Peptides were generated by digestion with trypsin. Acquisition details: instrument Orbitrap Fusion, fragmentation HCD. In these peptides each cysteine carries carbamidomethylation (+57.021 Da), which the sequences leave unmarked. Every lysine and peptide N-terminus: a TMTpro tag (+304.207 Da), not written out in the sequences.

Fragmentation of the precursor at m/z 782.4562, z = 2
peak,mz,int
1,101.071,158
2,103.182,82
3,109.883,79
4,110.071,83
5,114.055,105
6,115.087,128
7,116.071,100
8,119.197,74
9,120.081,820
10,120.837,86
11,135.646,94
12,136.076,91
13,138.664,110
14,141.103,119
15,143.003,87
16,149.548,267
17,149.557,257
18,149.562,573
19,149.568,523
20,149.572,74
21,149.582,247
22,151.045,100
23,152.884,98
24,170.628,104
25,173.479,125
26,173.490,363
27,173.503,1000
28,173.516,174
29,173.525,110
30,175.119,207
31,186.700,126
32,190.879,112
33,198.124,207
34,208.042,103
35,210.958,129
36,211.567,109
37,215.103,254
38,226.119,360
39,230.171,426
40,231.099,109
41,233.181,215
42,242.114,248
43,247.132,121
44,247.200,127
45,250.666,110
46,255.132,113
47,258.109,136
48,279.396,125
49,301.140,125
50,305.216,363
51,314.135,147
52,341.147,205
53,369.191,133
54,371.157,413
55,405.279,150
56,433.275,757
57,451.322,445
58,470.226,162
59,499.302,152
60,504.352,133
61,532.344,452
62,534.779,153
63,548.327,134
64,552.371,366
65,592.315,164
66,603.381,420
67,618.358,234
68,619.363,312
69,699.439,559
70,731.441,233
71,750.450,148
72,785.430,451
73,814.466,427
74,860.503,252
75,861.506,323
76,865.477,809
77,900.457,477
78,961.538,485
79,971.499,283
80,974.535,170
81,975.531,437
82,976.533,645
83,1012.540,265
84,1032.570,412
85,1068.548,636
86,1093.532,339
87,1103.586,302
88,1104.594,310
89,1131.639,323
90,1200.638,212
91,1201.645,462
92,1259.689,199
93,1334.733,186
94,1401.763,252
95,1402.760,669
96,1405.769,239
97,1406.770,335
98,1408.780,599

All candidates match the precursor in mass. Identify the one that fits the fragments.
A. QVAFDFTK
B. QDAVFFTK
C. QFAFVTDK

A
Matched ions (b and y): 13 for A, 7 for B and 3 for C.

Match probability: 99%
Marked peaks: 451.32 is y_1, 552.37 is y_2, 699.44 is y_3, 814.47 is y_4, 961.54 is y_5, 1032.57 is y_6, 1131.64 is y_7, 433.28 is b_1, 532.34 is b_2, 603.38 is b_3, 750.45 is b_4, 865.48 is b_5, 1012.54 is b_6, 405.28 is a_1, 504.35 is a_2, 101.07 is Q immonium, 120.08 is F immonium, 305.22 is cleaved tag